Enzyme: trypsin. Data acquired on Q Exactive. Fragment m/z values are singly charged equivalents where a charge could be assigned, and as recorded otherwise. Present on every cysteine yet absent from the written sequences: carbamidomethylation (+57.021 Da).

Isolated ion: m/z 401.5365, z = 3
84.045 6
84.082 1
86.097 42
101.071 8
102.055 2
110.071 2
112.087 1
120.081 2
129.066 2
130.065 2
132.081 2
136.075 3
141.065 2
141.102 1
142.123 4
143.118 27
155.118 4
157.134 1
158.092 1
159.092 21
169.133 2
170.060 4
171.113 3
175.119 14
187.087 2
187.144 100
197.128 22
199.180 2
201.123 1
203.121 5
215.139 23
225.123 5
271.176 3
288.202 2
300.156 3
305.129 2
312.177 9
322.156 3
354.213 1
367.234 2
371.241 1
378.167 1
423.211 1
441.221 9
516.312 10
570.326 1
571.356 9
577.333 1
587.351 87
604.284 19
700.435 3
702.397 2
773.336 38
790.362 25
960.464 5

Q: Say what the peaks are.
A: {"175.12": "y(1) +R", "312.18": "y(2) +H", "441.22": "y(3) +E", "604.28": "y(4) +Y", "790.36": "y(5) +W", "960.46": "y(7) +GI", "300.16": "b(3) +ELG", "158.09": "y(1)-NH3", "423.21": "y(3)-H2O", "773.34": "y(5)-NH3", "225.12": "b(2)-H2O", "102.06": "a(1)", "215.14": "a(2)", "143.12": "LG-CO internal", "171.11": "LG internal", "84.05": "E-H2O immonium", "86.10": "L/I immonium", "110.07": "H immonium", "112.09": "R-NH3 immonium", "136.08": "Y immonium", "159.09": "W immonium"}

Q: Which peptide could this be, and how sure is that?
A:
1. ELGIWYEHR [secure]